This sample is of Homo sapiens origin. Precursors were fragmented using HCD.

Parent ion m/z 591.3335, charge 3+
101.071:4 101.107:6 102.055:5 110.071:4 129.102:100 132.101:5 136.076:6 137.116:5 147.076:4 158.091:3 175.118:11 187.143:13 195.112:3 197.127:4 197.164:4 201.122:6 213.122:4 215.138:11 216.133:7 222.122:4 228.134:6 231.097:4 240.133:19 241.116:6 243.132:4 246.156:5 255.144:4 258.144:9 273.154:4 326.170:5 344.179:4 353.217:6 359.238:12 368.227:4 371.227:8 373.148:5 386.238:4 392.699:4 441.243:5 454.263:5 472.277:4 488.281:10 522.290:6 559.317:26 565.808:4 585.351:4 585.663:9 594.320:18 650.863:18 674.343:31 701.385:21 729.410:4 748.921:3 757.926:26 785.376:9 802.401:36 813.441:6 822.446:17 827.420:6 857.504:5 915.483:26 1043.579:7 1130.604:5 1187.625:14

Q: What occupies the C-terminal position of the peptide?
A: Arginine, R.

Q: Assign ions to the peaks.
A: 101.071 -> immonium Q | 101.107 -> a1 | 102.055 -> immonium E | 158.091 -> y1-NH3 | 175.118 -> y1 | 187.143 -> LT-CO internal | 197.127 -> LT-H2O internal | 215.138 -> LT internal | 216.133 -> SK internal | 240.133 -> b2-H2O | 241.116 -> b2-NH3 | 243.132 -> EL internal | 246.156 -> y2 | 255.144 -> GSK-H2O internal | 258.144 -> b2 | 273.154 -> GSK internal | 326.170 -> ELT-H2O internal | 344.179 -> ELT internal | 353.217 -> b3-H2O | 359.238 -> y3 | 371.227 -> b3 | 386.238 -> IGSK internal | 392.699 -> y7-H2O^2 | 454.263 -> b4-H2O | 472.277 -> b4 | 488.281 -> y4 | 522.290 -> y9^2 | 559.317 -> y5 | 565.808 -> y10^2 | 594.320 -> y11^2 | 650.863 -> y12^2 | 674.343 -> y6 | 701.385 -> y13^2 | 729.410 -> b7 | 748.921 -> y14-H2O^2 | 757.926 -> y14^2 | 785.376 -> y7-NH3 | 802.401 -> y7 | 813.441 -> y15-H2O^2 | 822.446 -> y15^2 | 857.504 -> b8 | 915.483 -> y8 | 1043.579 -> y9 | 1130.604 -> y10 | 1187.625 -> y11

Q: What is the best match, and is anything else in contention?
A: KELTIGSKLQDAEIAR
Estimated confidence: confident

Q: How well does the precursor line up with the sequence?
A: The theoretical m/z is 591.3353, which gives an error of -3.0 ppm.

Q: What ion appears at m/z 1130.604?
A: m/z 1130.604 corresponds to y10, i.e. the last 10 residues (SKLQDAEIAR), charge 1+.

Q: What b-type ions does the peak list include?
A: b2, b3, b4, b7 and b8.